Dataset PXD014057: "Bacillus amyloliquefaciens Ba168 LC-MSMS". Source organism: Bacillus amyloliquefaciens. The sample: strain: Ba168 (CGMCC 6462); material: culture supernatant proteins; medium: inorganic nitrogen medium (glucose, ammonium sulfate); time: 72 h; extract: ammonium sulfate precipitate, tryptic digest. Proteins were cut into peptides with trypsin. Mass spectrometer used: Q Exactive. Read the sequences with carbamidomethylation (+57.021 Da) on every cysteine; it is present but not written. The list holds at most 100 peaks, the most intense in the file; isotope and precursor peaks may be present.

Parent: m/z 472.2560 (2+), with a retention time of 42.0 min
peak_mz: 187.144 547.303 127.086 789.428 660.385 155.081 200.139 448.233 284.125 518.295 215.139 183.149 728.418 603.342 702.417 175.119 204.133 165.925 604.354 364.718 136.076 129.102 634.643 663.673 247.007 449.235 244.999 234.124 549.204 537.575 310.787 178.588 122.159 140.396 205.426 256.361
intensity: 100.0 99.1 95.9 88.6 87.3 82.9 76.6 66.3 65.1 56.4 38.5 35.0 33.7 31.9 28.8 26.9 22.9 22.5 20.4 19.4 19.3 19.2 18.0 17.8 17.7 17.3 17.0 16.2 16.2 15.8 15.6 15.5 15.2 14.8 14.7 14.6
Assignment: GPELVLCR (prob. 99%)
PTMs: only the fixed ones
Molecular formula: C40H70N12O12S
Theoretical neutral mass: 942.4957 Da
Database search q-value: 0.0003
Residues whose order the peaks leave open: G1-P2, L6-C7
Labelled peaks: [(547.303, "y_4"), (127.086, "a_2"), (789.428, "y_6"), (660.385, "y_5"), (155.081, "b_2"), (448.233, "y_3"), (284.125, "b_3"), (175.119, "y_1"), (449.235, "y_3 isotope")]